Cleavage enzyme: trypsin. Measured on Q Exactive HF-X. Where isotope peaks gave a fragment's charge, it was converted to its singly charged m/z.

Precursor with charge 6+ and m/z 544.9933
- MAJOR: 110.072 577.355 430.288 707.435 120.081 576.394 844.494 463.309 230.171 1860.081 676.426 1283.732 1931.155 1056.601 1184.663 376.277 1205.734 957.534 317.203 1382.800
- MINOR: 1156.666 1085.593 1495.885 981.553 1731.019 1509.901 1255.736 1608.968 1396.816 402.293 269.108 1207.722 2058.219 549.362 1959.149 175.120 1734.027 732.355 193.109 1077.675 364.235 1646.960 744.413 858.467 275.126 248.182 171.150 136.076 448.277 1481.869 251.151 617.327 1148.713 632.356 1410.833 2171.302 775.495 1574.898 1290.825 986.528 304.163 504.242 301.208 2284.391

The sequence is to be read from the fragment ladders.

The precursor's neutral mass is 3263.916 Da, given m/z 544.9933 and charge 6+.

The y-ion series, read from the C-terminus, with a start of 19.018 (water plus a proton):
y1 376.277: +357.259 = K(+229.16)
y2 463.309: +87.032 = S
y3 576.394: +113.085 = L/I
y4 707.435: +131.041 = M
y5 844.494: +137.059 = H
y6 981.553: +137.059 = H
y8 1207.722: +226.169 = a gap consistent with L/I + L/I
The gap from the last y ion to the whole peptide (MH+) is 2057.20, which corresponds to a gap (residues unknown)

The b ladder begins at 1.007 (a proton) and is read from the N-terminus:
b1 317.203: +316.196 = S with the terminal +229.16
b2 430.288: +113.085 = L/I
b3 577.355: +147.067 = F
b4 676.426: +99.071 = V
b5 775.495: +99.069 = V
b? 1860.081: +1084.586 = a gap (residues unknown)
b? 1959.149: +99.068 = V
b? 2058.219: +99.070 = V
b? 2171.302: +113.083 = L/I
b? 2284.391: +113.089 = L/I

The steps fix [+229.1629]-SLFVV<gap 1084.586>VVLLHHMLSK[+229.1629], where a mass stands for residues that they leave open. L = Leu or Ile.

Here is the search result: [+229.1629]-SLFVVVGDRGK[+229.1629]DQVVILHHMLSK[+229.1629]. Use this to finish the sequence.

- VGDRGK[+229.1629]DQ: calculated 1084.583, observed 1084.586
Whole peptide: calculated 3263.915 Da, measured 3263.916.

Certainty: 0.99
Ion assignments: 110.072 Imm-H, 120.081 Imm-F, 230.171 cleaved tag, 251.151 int. LH, 269.108 int. HM, 275.126 int. HH, 317.203 b1+, 364.235 int. ILH, 376.277 y1+, 402.293 a2+, 430.288 b2+, 463.309 y2+, 549.362 a3+, 576.394 y3+, 577.355 b3+, 676.426 b4+, 707.435 y4+, 775.495 b5+, 844.494 y5+, 981.553 y6+, 1207.722 y8+, 1860.081 b13+, 1931.155 a14+, 1959.149 b14+, 2058.219 b15+, 2171.302 b16+, 2284.391 b17+